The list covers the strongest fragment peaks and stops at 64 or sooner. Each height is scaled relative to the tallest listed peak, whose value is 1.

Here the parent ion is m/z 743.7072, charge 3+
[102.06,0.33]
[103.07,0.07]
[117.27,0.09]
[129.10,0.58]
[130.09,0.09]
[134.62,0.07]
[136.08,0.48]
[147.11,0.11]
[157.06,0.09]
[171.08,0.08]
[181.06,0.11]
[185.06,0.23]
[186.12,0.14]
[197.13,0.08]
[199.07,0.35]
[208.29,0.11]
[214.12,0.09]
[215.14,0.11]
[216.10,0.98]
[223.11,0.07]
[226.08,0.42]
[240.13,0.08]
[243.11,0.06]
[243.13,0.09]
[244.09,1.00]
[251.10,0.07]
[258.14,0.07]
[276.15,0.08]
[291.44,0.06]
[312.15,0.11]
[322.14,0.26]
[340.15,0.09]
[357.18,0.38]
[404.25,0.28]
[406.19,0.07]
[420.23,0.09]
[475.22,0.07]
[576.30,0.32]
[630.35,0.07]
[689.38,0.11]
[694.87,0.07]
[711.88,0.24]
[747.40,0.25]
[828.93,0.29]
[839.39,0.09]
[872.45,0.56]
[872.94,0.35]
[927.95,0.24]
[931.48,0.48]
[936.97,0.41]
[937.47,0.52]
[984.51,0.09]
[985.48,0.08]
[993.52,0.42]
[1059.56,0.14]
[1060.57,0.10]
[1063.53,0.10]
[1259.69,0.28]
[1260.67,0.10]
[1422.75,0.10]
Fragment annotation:
147.11 → y1
276.15 → y2
404.25 → y3
576.30 → y5
689.38 → y6
931.48 → y8
1259.69 → y11
630.35 → y11²⁺
1422.75 → y12
711.88 → y12²⁺
747.40 → y13²⁺
828.93 → y14²⁺
872.45 → y15²⁺
936.97 → y16²⁺
993.52 → y17²⁺
244.09 → b2
357.18 → b3
129.10 → y1-H2O
130.09 → y1-NH3
258.14 → y2-H2O
927.95 → y16-H2O²⁺
984.51 → y17-H2O²⁺
226.08 → b2-H2O
340.15 → b3-NH3
216.10 → a2
215.14 → internal EL-CO
223.11 → internal SY-CO
243.11 → internal NQ
243.13 → internal EL
251.10 → internal SY
322.14 → internal SYA
102.06 → imm(E)
136.08 → imm(Y)
937.47 → y16²⁺+i
Peptide: NELESYAYSLKNQIGDKEK
Confidence: secure
Mods: none
Calculated monoisotopic mass: 2228.0961 Da
Explained intensity: 77%
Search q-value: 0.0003
Source protein: Endoplasmic reticulum chaperone BiP (HSPA5, P11021)
Location: 563-581
Protein's organism: Homo sapiens
Neutral mass: 2228.100 Da
Stretches of unproven order: N1-E2, S9-K11, N12-Q13, G15-D16

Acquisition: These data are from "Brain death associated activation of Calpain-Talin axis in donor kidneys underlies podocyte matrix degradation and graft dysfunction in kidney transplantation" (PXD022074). The sample comes from Homo sapiens. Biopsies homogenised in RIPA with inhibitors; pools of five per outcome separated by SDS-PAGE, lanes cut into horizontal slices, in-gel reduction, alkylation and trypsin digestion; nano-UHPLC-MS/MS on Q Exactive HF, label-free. Recorded for this sample: run type: fraction series; material: kidney cortex biopsy, pooled; fraction: gel slice 10. Digestion: trypsin. The instrument in this experiment was Q Exactive HF.